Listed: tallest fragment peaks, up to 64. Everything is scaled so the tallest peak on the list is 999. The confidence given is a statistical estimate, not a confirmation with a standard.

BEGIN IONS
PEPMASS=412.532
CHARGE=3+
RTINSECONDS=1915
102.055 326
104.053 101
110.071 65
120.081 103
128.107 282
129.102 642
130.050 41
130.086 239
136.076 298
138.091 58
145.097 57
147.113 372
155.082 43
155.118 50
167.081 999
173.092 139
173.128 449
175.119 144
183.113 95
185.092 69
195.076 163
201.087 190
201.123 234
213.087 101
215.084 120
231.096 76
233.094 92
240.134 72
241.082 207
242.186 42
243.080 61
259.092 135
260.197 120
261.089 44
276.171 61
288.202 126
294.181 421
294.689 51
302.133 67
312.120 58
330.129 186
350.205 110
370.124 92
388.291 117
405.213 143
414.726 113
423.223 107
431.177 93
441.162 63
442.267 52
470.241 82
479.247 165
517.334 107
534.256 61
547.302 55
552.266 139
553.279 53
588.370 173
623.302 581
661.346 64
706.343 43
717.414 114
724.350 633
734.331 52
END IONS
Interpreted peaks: 102.055 a1; 104.053 immonium M; 129.102 y1-H2O; 130.086 y1-NH3; 147.113 y1; 233.094 a2; 242.186 y2-H2O; 243.080 b2-H2O; 260.197 y2; 261.089 b2; 294.689 y5++; 312.120 EEA-H2O internal; 330.129 EEA internal; 350.205 y6-H2O++; 388.291 y3; 414.726 y7-H2O++; 442.267 AEKL internal; 479.247 y8-H2O++; 517.334 y4; 588.370 y5; 717.414 y6
Candidate sequences:
#1 EMEEEAEKLK (prob. 99%)
Modifications: none
Formula: C51H86N12O21S
Calculated mass: 1234.5751 Da
Explained intensity: 32%
Cleavages seen: 7 of 9
Order not fixed by the main ion series: E1-M2

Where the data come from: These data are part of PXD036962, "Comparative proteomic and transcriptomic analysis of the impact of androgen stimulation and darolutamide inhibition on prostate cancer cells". Organism of origin: Homo sapiens. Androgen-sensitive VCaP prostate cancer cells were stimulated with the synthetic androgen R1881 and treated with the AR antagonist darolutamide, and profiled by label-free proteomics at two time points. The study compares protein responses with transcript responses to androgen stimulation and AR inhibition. Sample conditions: strain: VCaP; material: prostate cancer cell line. Proteins were proteolysed with trypsin. Spectra were recorded on Q Exactive Plus using HCD fragmentation.